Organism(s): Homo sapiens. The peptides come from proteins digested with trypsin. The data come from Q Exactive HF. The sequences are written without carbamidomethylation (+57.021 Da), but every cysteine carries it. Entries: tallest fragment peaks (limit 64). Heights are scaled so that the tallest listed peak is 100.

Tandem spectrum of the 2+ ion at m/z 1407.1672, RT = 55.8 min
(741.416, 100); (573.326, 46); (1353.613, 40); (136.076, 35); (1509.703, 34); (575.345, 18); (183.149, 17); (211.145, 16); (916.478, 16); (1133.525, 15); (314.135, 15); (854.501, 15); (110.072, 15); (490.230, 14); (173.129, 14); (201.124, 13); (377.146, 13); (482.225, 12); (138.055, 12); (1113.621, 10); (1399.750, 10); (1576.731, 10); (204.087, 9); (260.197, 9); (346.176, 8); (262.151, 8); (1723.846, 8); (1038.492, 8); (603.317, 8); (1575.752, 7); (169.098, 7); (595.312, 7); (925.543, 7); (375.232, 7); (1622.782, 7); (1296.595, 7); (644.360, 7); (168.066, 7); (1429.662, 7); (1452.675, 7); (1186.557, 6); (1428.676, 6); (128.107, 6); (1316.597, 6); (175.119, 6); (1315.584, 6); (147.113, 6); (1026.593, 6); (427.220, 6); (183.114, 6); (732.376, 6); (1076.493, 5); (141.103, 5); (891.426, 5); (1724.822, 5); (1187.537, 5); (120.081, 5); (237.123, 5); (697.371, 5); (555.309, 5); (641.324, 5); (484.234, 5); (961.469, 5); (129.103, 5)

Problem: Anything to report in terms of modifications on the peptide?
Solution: Negative.

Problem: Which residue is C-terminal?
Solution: Residue: arginine (R).

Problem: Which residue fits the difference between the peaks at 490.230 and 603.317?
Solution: Delta = 113.087; match: leucine or isoleucine (L/I) (residue mass 113.084).

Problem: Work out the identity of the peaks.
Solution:
120.081 imm(F)
136.076 imm(Y)
175.119 y1
262.151 y2
375.232 y3
377.146 b3
490.230 b4
575.345 y5
603.317 b5
916.478 y8
961.469 b8
1076.493 y9
1133.525 y10
1296.595 y11
1353.613 y12
1452.675 y13
1509.703 y14
1622.782 y15
1723.846 y16

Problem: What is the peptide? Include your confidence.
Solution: DFNLLEQTETLGVGYGCPEDSLISR [secure]

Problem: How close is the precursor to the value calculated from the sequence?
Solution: Theoretical m/z = 1407.1685, thus error = -1.0 ppm.